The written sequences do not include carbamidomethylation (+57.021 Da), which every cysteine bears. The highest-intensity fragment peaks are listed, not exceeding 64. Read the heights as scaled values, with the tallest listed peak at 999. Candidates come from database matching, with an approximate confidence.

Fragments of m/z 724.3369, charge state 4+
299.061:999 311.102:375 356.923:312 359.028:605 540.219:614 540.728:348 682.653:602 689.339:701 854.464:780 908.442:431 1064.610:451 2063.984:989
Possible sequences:
  YM[+15.9949]QTPQENASGYDQNSPIN[+0.9840]HVDKLK | about even
Neutral mass: 2893.318 Da
Peak labels:
y7 854.46
b4 540.22
y9 1064.61
y16++ 908.44
b2 311.10

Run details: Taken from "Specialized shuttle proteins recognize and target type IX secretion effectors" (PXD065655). Material from Flavobacterium johnsoniae was analysed. The digesting enzyme was trypsin. Spectra were acquired on Q Exactive Plus. Processing: isotope clusters collapsed and converted to charge 1; other peaks left as measured.